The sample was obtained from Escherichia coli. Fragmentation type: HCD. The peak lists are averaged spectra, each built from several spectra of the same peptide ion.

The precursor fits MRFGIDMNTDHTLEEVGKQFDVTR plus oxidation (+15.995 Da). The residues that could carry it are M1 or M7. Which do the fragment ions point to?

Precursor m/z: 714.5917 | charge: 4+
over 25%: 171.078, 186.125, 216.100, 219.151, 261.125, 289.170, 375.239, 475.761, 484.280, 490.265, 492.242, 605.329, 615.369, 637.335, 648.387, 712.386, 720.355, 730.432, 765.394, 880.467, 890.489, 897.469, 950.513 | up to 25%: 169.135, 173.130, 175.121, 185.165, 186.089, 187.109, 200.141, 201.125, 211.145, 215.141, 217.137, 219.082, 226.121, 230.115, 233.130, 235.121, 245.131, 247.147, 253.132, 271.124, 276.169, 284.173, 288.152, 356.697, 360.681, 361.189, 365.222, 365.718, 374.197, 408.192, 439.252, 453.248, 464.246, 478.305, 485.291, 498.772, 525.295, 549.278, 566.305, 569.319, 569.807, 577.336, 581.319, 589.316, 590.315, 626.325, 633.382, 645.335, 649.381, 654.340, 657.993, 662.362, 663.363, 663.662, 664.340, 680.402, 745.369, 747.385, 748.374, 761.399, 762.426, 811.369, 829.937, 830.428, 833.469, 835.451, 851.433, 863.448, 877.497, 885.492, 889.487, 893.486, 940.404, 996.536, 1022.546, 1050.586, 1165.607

The site turns out to be M7: MRFGIDM(+15.99)NTDHTLEEVGKQFDVTR. For b4 at 492.242, b5 at 605.329 and b6 at 720.355, M7 gives a match and placement on M1 gives none.

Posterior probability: 0.98
Peak identities:
175.121	y1
271.124	b2-NH3
276.169	y2
288.152	b2
360.681	b6(2+)
374.197	y6-H2O(2+)
375.239	y3
464.246	a4
475.761	y8(2+)
490.265	y4
492.242	b4
525.295	y9(2+)
577.336	a5
605.329	b5
637.335	y5
645.335	y11-H2O(2+)
654.340	y11(2+)
663.662	y17(3+)
720.355	b6
747.385	y6-H2O
748.374	y6-NH3
761.399	y13(2+)
765.394	y6
829.937	y14(2+)
830.428	y14(2+) iso1
893.486	y7
950.513	y8